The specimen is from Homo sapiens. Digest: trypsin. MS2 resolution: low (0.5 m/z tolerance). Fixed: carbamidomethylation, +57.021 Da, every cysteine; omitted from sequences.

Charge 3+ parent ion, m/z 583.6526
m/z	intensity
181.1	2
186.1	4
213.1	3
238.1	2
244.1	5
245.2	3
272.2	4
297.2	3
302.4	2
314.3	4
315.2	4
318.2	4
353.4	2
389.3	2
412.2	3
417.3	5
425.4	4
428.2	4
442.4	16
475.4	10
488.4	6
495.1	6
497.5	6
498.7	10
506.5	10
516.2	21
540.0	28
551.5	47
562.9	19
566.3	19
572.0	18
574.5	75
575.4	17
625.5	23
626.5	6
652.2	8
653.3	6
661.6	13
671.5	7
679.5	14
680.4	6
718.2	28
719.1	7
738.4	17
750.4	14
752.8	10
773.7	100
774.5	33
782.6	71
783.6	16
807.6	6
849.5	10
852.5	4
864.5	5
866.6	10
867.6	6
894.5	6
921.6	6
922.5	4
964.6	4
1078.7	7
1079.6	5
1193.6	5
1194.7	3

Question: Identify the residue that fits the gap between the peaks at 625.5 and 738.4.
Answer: The peaks are 112.9 apart, matching leucine or isoleucine (L/I) with residue mass 113.1.

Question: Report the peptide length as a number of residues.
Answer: 15 residues in total.

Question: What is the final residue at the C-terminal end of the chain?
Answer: The residue is lysine (K).

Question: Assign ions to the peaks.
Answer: y5 = 625.5; y6 +L = 738.4; y7 +Q = 866.6; y9 +PD = 1078.7; y9 2+ = 540.0; y10 +D = 1193.6; y11 2+ +K = 661.6; y12 2+ +L = 718.2; y13 2+ +E = 782.6; b2 +GK = 186.1; b4 +EL = 428.2; b6 +KD = 671.5; b8 2+ +PD = 442.4; b9 2+ +Q = 506.5; b10 2+ +L = 562.9; y7-NH3 = 849.5; y8-NH3 = 964.6; y13-H2O 2+ = 773.7; y13-H2O 3+ = 516.2; b3-H2O = 297.2; b7-H2O = 750.4; y5 isotope = 626.5; y7 isotope = 867.6; y9 isotope = 1079.6; y10 isotope = 1194.7

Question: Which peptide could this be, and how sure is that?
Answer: GKELKDPDQLYTTLK (prob. 0.99)

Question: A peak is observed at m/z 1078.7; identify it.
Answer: m/z 1078.7 is due to y9, that is, the last 9 residues (PDQLYTTLK), charge 1+.